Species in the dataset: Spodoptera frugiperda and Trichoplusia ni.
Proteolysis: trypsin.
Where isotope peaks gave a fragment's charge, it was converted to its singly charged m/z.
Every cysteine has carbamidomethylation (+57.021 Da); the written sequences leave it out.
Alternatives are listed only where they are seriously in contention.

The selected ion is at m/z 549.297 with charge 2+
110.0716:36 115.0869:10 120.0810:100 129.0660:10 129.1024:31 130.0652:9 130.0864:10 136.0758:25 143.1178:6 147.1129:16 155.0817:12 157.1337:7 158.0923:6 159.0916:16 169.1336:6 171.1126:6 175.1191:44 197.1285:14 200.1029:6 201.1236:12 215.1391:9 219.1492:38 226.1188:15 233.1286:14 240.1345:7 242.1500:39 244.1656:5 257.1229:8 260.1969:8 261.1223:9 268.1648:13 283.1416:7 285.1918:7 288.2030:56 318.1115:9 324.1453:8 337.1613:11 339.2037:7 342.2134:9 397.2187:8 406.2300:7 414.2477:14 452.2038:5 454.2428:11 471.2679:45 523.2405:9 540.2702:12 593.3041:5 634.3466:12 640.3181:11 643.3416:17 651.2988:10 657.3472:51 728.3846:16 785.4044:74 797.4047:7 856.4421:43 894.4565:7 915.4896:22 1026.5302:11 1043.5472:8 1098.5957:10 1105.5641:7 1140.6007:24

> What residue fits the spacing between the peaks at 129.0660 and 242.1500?
It works out to 113.0840, which fits leucine or isoleucine (L/I) (residue mass 113.0841).

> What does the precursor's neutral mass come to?
1096.579 Da, where the mass equals 2 times (m/z − 1.00728).

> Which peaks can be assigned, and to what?
129.0660,b2
158.0923,y1-NH3
159.0916,imm. W
175.1191,y1
200.1029,internal-AGA
226.1188,internal-GPA
240.1345,internal-PAA
242.1500,b3
397.2187,y4-NH3
414.2477,y4
454.2428,y5-NH3
471.2679,y5
640.3181,y6-NH3
657.3472,y6
728.3846,y7
785.4044,y8
856.4421,y9

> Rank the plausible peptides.
AGLAGAWGPAAR
Est. probability: 99%
Lower-ranked matches: n/a